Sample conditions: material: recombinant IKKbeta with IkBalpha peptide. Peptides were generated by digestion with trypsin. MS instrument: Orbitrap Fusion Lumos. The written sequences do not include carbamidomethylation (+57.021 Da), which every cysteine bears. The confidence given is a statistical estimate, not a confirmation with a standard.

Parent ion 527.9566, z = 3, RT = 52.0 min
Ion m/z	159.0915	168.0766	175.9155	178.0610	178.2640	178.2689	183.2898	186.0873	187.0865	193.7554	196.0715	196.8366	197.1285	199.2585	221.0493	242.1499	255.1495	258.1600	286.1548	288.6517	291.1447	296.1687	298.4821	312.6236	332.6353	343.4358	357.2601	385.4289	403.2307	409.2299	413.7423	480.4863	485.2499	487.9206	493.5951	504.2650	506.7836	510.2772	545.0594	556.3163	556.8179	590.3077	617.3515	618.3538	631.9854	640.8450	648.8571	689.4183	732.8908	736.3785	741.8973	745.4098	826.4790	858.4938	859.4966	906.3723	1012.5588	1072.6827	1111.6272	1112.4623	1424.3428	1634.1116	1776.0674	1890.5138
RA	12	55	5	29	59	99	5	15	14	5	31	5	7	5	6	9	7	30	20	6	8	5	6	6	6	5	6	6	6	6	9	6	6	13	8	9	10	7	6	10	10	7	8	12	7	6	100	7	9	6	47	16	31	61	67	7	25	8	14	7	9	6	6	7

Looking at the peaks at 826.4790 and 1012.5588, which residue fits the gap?
A residue mass of 186.0793, that of tryptophan (W), matches the observed gap of 186.0798.

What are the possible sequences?
1. VWGQVWHSIQTLK (very high, 99%)

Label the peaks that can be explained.
| m/z | ion |
|---|---|
| 648.86 | y11 2+ |
| 741.90 | y12 2+ |
| 826.48 | y7 |
| 258.16 | a2 |
| 1012.56 | y8 |
| 286.15 | b2 |
| 1111.63 | y9 |
| 159.09 | Imm-W |
| 506.78 | y8 2+ |
| 556.82 | y9 2+ M+1 |
| 556.32 | y9 2+ |
| 413.74 | y7 2+ |
| 732.89 | y12-H2O 2+ |
| 689.42 | y6 |